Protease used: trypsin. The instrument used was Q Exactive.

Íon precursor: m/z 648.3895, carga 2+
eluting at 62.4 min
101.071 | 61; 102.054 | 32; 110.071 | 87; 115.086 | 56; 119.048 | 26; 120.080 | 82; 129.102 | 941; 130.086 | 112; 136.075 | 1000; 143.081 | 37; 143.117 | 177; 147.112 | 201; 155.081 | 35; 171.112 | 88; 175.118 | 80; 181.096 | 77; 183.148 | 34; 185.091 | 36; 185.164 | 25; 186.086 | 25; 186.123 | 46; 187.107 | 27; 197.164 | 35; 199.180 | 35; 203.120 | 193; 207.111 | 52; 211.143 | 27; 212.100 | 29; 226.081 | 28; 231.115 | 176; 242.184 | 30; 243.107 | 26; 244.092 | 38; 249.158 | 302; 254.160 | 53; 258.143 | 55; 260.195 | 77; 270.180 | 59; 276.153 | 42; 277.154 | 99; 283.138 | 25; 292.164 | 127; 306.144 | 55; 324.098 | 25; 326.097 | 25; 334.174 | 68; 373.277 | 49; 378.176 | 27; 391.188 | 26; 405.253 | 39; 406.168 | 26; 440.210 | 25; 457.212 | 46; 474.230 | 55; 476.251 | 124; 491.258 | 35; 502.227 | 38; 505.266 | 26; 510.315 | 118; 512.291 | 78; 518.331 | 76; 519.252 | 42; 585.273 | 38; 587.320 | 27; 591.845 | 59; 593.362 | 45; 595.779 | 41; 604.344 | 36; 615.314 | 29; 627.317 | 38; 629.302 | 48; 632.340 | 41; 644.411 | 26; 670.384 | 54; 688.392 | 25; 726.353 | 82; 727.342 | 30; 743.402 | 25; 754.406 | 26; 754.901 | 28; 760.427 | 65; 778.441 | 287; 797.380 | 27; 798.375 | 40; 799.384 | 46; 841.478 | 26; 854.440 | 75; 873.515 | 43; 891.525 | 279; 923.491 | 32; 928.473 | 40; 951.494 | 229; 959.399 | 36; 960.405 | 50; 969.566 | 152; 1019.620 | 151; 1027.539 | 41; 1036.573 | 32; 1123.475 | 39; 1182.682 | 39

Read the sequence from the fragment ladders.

The neutral mass is 1294.764 Da for the 2+ precursor at m/z 648.3895.

y ions read from the C-terminal end; the starting point is water plus a proton (19.018):
y1 147.112: +128.094 = K
y2 260.195: +113.083 = L/I
y3 373.277: +113.082 = L/I
y5 593.362: +220.085 = a gap, perhaps G + Y
y7 778.441: +185.079 = a gap, perhaps A + N, or G + Q
y8 891.525: +113.084 = L/I
y9 1019.620: +128.095 = K
y10 1182.682: +163.062 = Y
From the final y ion to the whole peptide (MH+): 113.09 = L/I

b series from the N-terminal end, starting value H+ (1.007):
b2 277.154: +276.147 = a gap, perhaps L/I + Y
b4 518.331: +241.177 = a gap, perhaps K + L/I
b(n) 760.427: +242.096 = a gap, perhaps N + Q
b(n) 923.491: +163.064 = Y
b(n) 1036.573: +113.082 = L/I
MH+ less water exceeds the last b ion by 241.19, corresponding to a gap, perhaps K + L/I

b 760.427 plus y 593.362 differs from the neutral mass plus two protons by 57.01 = G

These singly charged ions give only part of the sequence: LYKL[gap 185.079]GYLLK. Any L could be I.

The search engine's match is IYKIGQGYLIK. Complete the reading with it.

185.079 Da is GQ, whose residues add up to 185.080.
The whole peptide comes to 1294.765 Da, against 1294.764 measured.

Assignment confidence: 99%
What each peak is: 101.071: imm Q, 129.102: y1-H2O, 130.086: y1-NH3, 136.075: imm Y, 147.112: y1, 242.184: y2-H2O, 243.107: GQG internal, 249.158: a2, 260.195: y2, 277.154: b2, 334.174: GYL internal, 373.277: y3, 406.168: GQGY internal, 510.315: y9(2+), 518.331: b4, 591.845: y10(2+), 593.362: y5, 743.402: b7-NH3, 760.427: b7, 778.441: y7, 891.525: y8, 923.491: b8, 1019.620: y9, 1036.573: b9, 1182.682: y10